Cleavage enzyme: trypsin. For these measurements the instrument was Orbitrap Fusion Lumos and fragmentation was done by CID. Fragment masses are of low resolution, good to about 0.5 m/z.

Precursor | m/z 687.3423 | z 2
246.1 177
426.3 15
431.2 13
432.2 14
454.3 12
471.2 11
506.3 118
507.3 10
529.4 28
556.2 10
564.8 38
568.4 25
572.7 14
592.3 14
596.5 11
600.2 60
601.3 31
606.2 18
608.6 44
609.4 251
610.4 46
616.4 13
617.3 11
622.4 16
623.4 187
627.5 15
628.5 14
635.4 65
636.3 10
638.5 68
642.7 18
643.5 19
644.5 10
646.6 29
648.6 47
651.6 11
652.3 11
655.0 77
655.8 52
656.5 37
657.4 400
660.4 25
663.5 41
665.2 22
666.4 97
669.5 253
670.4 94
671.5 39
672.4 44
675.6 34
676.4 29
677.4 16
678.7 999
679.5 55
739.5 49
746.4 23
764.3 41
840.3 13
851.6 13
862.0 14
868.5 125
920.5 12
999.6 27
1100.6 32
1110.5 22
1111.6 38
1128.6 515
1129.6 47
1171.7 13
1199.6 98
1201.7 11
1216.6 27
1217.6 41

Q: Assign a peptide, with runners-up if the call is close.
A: [TMT6plex]-SHREEMEAR (confidence 99%)

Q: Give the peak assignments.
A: 246.1 -> y(2), 506.3 -> y(4), 507.3 -> y(4) iso1, 529.4 -> y(8)^2, 635.4 -> y(5), 636.3 -> y(5) iso1, 678.7 -> parent-18^2, 739.5 -> b(4), 746.4 -> y(6)-18, 764.3 -> y(6), 868.5 -> b(5), 999.6 -> b(6), 1100.6 -> a(7), 1111.6 -> b(7)-17, 1128.6 -> b(7), 1129.6 -> b(7) iso1, 1199.6 -> b(8)

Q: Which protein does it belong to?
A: Isoform 2 of Core-binding factor subunit beta (CBFB, Q13951-2), residues 159 to 167.

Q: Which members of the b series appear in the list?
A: b4, b5, b6, b7 and b8.